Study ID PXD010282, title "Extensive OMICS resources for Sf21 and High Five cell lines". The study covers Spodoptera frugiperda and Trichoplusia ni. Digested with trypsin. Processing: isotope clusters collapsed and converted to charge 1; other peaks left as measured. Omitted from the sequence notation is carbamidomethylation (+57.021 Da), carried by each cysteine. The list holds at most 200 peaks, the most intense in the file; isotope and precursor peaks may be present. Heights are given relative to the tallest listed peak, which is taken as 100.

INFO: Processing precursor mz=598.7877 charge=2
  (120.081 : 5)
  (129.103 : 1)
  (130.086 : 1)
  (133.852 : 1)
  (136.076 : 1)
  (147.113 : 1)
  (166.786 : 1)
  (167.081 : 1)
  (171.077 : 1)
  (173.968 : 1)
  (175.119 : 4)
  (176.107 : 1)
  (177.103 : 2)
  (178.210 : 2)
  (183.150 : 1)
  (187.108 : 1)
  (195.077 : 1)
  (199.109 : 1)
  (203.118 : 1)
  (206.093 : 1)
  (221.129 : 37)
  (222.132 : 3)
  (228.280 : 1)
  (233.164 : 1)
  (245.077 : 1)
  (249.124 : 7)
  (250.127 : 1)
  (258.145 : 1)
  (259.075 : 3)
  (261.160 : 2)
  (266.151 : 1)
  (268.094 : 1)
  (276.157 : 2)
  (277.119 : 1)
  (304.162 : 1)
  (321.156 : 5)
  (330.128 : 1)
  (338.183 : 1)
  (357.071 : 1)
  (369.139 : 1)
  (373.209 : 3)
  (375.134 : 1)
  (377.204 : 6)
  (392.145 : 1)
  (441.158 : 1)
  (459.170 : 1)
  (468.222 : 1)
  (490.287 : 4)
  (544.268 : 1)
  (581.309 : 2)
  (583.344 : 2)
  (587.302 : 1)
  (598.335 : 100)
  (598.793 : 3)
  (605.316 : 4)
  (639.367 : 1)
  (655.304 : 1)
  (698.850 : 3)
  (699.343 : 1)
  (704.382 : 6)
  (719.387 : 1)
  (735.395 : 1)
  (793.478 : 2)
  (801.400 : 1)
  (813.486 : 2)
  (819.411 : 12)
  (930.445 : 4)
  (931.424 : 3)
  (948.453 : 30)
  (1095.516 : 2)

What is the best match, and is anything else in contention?
  TFEDVDLTEK, probability 99%

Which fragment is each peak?
120.08 -> immonium F, 129.10 -> y1-H2O, 130.09 -> y1-NH3, 147.11 -> y1, 221.13 -> a2, 222.13 -> a2 iso1, 245.08 -> int(ED), 249.12 -> b2, 250.13 -> b2 iso1, 258.15 -> y2-H2O, 276.16 -> y2, 277.12 -> int(FE), 330.13 -> int(DVD), 377.20 -> y3, 392.15 -> int(FED), 459.17 -> int(EDVD), 490.29 -> y4, 587.30 -> y5-H2O, 598.79 -> prec(2+), 605.32 -> y5, 704.38 -> y6, 801.40 -> y7-H2O, 819.41 -> y7, 930.45 -> y8-H2O, 931.42 -> y8-NH3, 948.45 -> y8, 1095.52 -> y9